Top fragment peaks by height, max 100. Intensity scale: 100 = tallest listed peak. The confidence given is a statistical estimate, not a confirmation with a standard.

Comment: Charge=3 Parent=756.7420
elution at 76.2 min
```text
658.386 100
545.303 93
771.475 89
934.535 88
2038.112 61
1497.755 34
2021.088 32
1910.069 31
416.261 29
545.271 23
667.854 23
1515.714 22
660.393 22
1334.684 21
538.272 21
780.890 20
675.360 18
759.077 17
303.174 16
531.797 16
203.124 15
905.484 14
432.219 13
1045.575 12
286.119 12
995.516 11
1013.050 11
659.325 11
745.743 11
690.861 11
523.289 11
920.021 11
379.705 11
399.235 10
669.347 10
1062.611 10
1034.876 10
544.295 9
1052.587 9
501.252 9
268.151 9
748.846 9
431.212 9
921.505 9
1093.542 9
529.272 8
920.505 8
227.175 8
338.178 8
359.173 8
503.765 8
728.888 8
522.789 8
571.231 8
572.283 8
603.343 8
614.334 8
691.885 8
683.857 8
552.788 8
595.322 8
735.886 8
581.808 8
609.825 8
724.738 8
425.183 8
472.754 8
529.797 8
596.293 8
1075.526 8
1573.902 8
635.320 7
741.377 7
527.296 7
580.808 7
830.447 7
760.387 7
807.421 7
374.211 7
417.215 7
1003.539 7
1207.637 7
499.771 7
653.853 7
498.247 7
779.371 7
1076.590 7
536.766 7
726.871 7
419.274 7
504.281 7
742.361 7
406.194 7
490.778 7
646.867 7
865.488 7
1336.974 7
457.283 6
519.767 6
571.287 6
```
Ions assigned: 303.174 [y(2)], 416.261 [y(3)], 545.303 [y(4)], 658.386 [y(5)], 771.475 [y(6)], 934.535 [y(7)], 1062.611 [y(8)], 531.797 [y(8)++], 1573.902 [y(13)], 920.021 [y(16)++], 1910.069 [y(17)], 2038.112 [y(18)], 359.173 [b(3)], 905.484 [b(9)], 503.765 [b(10)++], 1093.542 [b(11)], 1334.684 [b(13)], 667.854 [b(13)++], 1497.755 [b(14)], 399.235 [y(3)-NH3], 527.296 [y(4)-H2O], 1045.575 [y(8)-NH3], 522.789 [y(8)-H2O++], 523.289 [y(8)-NH3++], 2021.088 [y(18)-NH3], 1075.526 [b(11)-H2O], 538.272 [b(11)-H2O++], 659.325 [b(13)-NH3++], 203.124 [a(2)], 227.175 [LL internal]
Proposed peptide: MVQAGAHPITSLQYLLELQR
Assignment confidence: 0.99
Modified residues: none
Calculated monoisotopic mass: 2267.2096 Da
Error: -2.4 ppm
Share of listed intensity explained: 56%
Protein: Nicotinamidase-related amidase (SAMN05444388_10728, A0A1M5QGX3)
Observed mass: 2267.204 Da

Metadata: Species: Flavobacterium johnsoniae. Experimental condition: medium: CYE medium. Peptides were generated by digestion with trypsin. Instrument of acquisition: timsTOF Pro.